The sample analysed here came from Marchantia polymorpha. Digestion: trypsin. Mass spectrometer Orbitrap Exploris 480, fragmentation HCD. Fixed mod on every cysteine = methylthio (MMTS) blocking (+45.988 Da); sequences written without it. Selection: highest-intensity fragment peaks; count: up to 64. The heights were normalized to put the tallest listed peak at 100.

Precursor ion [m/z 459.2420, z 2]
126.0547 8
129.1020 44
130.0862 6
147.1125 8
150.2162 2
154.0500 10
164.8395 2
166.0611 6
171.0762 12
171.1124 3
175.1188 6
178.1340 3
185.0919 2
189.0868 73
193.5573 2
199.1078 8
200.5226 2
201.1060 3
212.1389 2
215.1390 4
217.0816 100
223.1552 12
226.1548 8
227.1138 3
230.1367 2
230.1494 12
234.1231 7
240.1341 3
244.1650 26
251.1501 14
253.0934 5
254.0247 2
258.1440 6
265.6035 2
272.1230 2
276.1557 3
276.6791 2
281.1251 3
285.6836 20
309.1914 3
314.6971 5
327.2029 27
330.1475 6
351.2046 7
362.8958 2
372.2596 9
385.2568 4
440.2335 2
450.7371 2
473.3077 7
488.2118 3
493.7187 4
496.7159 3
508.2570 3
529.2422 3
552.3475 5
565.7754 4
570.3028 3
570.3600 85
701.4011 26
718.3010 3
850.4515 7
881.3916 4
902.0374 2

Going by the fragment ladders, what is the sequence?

Precursor: m/z 459.2420; charge: 2+; neutral mass: 916.469 Da.

y series, C-terminal end first, starting from the mass of water plus a proton (19.018):
y1 147.1125: +128.0947 = K
y2 244.1650: +97.0525 = P
y3 372.2596: +128.0946 = K
y4 473.3077: +101.0481 = T
y5 570.3600: +97.0523 = P
y6 701.4011: +131.0411 = M
MH+ exceeds the last y ion by 216.08, corresponding to a mass that would fit D + T, or E + S

The steps fix [216.08]MPTKPK, where a mass stands for residues that they leave open.

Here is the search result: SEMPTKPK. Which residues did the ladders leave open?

SE accounts for the 216.08 gap (calc. 216.075).
The whole peptide comes to 916.469 Da, against 916.469 measured.

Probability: 99%
Interpreted peaks: y1-H2O 129.1020 | y1-NH3 130.0862 | y1 147.1125 | internal PT-CO 171.1124 | a2 189.0868 | internal PT 199.1078 | internal TK-H2O 212.1389 | b2 217.0816 | y2-H2O 226.1548 | internal TK 230.1494 | y2 244.1650 | y5-H2O²⁺ 276.6791 | y5²⁺ 285.6836 | internal PTK-H2O 309.1914 | internal PTK 327.2029 | internal MPT 330.1475 | y6²⁺ 351.2046 | y3 372.2596 | y4 473.3077 | y5-H2O 552.3475 | y5 570.3600 | y6 701.4011